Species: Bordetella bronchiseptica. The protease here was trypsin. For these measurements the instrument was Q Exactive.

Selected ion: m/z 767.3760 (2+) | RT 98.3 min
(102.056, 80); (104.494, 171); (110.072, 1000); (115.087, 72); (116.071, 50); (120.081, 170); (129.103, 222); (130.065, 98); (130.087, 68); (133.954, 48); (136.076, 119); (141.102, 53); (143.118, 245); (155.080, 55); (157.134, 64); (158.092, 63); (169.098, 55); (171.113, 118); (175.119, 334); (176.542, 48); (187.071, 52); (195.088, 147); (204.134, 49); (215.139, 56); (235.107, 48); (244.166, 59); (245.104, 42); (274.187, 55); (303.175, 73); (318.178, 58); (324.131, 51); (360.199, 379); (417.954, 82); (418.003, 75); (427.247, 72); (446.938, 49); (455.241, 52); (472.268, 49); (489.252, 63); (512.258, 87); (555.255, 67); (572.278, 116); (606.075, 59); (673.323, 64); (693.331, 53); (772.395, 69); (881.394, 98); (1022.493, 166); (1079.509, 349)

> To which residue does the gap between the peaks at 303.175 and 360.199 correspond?
Gap: 57.024 | Match: glycine (G) | Residue mass: 57.021

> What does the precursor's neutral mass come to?
Evaluating 2 × (m/z − 1.00728) gives 1532.737 Da.

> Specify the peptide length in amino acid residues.
The peptide has 14 residues.

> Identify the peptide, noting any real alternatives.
{"FGLHGSYVTPDGQR": "99%"}

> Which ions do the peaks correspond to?
175.119: y1+
303.175: y2+
360.199: y3+
572.278: y5+
673.323: y6+
772.395: y7+
1022.493: y9+
1079.509: y10+
318.178: b3+
455.241: b4+
512.258: b5+
158.092: y1-NH3+
555.255: y5-NH3+
427.247: a4+
143.118: int(GL-CO)
171.113: int(GL)
195.088: int(HG)
110.072: immonium H
120.081: immonium F
136.076: immonium Y

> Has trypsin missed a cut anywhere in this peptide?
No.